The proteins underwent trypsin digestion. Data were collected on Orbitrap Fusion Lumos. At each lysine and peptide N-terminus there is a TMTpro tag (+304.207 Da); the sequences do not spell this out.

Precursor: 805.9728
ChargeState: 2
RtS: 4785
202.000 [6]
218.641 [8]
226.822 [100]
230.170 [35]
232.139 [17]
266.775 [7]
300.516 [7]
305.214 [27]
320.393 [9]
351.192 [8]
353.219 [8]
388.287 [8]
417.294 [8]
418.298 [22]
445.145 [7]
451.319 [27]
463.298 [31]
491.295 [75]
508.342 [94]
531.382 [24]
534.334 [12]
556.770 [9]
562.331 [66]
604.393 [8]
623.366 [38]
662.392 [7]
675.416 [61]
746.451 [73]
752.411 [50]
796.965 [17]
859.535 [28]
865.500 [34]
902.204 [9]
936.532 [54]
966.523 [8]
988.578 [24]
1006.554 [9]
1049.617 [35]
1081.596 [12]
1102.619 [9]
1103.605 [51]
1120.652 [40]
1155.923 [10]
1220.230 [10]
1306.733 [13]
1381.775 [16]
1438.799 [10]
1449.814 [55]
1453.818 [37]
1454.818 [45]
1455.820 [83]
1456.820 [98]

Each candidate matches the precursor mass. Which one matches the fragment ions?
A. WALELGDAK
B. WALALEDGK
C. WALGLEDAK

The answer is B. Count of matched b and y ions: 7 for A, 15 for B and 7 for C.

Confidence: secure
Matched peaks:
  305.21 intact tag
  451.32 y1
  463.30 a1
  491.30 b1
  508.34 y2
  534.33 a2
  562.33 b2
  623.37 y3
  675.42 b3
  746.45 b4
  752.41 y4
  796.97 precursor-18^2
  859.54 b5
  865.50 y5
  936.53 y6
  988.58 b6
  1049.62 y7
  1103.61 b7
  1120.65 y8